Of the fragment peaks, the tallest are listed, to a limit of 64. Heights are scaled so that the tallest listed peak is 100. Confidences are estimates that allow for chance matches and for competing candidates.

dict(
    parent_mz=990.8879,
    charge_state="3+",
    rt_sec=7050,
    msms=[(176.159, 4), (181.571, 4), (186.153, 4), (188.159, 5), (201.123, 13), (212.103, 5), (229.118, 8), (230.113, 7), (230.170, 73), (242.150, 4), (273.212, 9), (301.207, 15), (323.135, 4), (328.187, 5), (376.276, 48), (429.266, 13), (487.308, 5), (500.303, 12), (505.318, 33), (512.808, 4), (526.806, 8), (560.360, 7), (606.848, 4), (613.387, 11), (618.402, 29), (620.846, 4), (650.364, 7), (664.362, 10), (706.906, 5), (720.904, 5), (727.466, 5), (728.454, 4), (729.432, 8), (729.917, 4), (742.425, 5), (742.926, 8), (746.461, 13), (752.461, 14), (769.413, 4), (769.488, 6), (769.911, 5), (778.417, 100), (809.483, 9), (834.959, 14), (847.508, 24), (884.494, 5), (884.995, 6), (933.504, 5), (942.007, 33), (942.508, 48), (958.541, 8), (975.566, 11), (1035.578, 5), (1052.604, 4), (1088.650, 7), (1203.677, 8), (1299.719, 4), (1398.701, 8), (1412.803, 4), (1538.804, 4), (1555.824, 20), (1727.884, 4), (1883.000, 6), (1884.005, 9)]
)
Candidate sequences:
1. [+229.1629]-AQALRGPETSSLDLVDIQTQLEK[+229.1629] (99%)
Modified residues: a TMT 6/10/11-plex tag on the N-terminus and a TMT 6/10/11-plex tag on K23
Elemental formula: C123[13C]8H222N32[15N]2O43
Calculated mass: 2969.6439 Da
Precursor error: -0.7 ppm
Bond coverage: 19 of 22
Species: Mus musculus
Observed mass: 2969.642 Da
Stretches of unproven order: G6-E8, T9-S10
Peak assignments:
mz,ion
376.276,y1
505.318,y2
618.402,y3
746.461,y4
847.508,y5
975.566,y6
1088.650,y7
1203.677,y8
301.207,b1
429.266,b2
500.303,b3
613.387,b4
769.488,b5
1052.604,b8
526.806,b8++
620.846,b10++
664.362,b11++
720.904,b12++
1555.824,b13
778.417,b13++
834.959,b14++
884.494,b15++
1883.000,b16
942.007,b16++
487.308,y2-H2O
728.454,y4-H2O
729.432,y4-NH3
958.541,y6-NH3
752.461,b5-NH3
809.483,b6-NH3
1035.578,b8-NH3
1538.804,b13-NH3
769.413,b13-H2O++
769.911,b13-NH3++
273.212,a1
201.123,internal-SL
212.103,internal-QT-H2O
229.118,internal-LD
230.113,internal-QT
242.150,internal-IQ
328.187,internal-DLV
230.170,cleaved tag
884.995,b15++ isotope
942.508,b16++ isotope
1884.005,b16 isotope

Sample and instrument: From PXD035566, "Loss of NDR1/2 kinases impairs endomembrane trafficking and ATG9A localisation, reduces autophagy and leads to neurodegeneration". Material from Mus musculus was analysed. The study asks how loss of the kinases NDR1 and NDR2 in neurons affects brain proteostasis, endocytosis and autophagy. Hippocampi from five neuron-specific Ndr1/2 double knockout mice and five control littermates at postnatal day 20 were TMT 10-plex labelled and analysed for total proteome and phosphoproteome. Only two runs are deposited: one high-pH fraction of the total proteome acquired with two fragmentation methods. Sample conditions: strain: C57BL/6J background; material: hippocampus; time: postnatal day 20; extract: total proteome (phospho-enrichment flow-through), high-pH reversed-phase fraction; tmt mix: 5 control and 5 Ndr1/2 double knockout hippocampi; fraction: high-pH fraction 4. The proteins were cleaved with trypsin. Precursors were fragmented using HCD; instrument: Orbitrap Eclipse.